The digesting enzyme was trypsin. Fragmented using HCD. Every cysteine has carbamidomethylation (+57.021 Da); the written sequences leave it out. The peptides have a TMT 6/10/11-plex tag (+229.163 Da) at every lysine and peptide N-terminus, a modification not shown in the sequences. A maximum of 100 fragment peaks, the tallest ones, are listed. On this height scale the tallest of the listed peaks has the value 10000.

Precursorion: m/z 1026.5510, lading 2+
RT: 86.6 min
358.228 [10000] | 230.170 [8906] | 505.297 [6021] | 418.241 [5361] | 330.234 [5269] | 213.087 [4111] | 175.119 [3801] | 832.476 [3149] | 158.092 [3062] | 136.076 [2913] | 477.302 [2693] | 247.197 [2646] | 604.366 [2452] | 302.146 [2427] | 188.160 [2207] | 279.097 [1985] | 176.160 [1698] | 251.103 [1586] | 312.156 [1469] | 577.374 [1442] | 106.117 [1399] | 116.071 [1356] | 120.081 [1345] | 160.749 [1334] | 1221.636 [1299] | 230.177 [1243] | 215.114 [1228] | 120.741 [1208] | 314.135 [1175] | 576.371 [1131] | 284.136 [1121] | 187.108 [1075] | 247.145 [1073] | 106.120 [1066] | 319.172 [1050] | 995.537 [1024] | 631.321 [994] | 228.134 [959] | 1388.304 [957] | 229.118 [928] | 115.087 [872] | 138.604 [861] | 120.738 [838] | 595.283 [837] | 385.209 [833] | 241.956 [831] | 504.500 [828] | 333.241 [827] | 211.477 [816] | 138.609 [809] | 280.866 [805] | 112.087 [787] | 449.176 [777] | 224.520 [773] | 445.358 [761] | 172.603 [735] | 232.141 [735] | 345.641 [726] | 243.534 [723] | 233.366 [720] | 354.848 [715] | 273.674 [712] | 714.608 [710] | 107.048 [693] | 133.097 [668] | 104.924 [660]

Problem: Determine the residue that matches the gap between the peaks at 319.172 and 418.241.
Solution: The interval measures 99.069 and matches valine (V), residue mass 99.068.

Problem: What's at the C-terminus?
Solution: Arginine (R).

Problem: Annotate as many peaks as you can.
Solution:
- 175.119: y_1
- 232.141: y_2
- 319.172: y_3
- 418.241: y_4
- 358.228: b_1
- 505.297: b_2
- 604.366: b_3
- 832.476: b_5
- 995.537: b_6
- 158.092: y_1-NH3
- 215.114: y_2-NH3
- 302.146: y_3-NH3
- 330.234: a_1
- 477.302: a_2
- 576.371: a_3
- 187.108: VS internal
- 213.087: PD internal
- 228.134: LN internal
- 229.118: ID internal
- 247.145: FV internal
- 251.103: DY-CO internal
- 279.097: DY internal
- 312.156: PDV internal
- 314.135: TPD internal
- 112.087: R-NH3 immonium
- 120.081: F immonium
- 136.076: Y immonium
- 230.170: cleaved tag

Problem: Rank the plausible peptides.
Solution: QFVIDYLNVTPDVSGR, probability 99%